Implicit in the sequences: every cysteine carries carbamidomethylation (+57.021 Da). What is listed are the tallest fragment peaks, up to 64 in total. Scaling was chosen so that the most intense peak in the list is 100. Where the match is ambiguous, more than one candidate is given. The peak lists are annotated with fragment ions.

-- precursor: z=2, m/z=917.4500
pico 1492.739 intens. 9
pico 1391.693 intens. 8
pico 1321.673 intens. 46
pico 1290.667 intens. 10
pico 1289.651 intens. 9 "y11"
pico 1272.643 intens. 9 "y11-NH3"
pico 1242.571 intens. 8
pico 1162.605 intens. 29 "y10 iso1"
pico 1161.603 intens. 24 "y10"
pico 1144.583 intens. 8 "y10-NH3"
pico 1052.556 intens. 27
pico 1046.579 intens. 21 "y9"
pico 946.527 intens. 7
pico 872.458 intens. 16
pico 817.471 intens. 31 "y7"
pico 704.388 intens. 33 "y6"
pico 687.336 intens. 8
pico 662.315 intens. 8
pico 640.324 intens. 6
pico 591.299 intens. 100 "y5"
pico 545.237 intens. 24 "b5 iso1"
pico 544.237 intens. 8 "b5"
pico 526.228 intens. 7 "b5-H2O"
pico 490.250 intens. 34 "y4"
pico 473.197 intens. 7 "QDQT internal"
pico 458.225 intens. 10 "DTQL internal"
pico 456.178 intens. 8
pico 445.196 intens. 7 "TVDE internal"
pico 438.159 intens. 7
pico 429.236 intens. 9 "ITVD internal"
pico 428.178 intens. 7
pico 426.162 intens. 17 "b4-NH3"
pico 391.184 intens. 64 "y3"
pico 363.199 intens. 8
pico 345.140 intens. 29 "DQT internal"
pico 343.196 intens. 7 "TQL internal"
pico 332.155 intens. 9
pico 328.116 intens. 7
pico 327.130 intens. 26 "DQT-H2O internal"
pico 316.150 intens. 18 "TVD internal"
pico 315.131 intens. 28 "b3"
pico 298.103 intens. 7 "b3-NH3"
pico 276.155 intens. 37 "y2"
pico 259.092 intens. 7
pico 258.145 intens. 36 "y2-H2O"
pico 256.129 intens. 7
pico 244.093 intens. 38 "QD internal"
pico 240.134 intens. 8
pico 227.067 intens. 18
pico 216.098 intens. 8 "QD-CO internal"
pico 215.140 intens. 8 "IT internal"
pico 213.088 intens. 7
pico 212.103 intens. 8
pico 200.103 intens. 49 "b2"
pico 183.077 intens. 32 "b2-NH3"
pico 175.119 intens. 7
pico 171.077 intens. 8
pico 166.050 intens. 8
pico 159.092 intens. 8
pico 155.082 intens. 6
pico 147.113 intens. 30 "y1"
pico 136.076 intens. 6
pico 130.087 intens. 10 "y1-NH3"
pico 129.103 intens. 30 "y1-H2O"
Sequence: AQDQTQDTQLITVDEK as its M+1 isotope [90%]
Modified residues: none; Chemical formula: C75H125N21O32; Calculated monoisotopic mass: 1831.8800 Da; From protein: NADH dehydrogenase [ubiquinone] iron-sulfur protein 4, mitochondrial (NDUFS4, O43181); Protein positions: 43-58; Protein's organism: Homo sapiens; Order taken from the database: A1-Q2, Q4-T5, T8-Q9

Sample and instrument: The sample analysed here came from Homo sapiens. Conditions of this sample: material: colon mucosa biopsy (sigmoid); clinical group: healthy control; method: nanoLC C18, Q Exactive Plus, positive DDA, label-free. MS/MS fragmentation: HCD.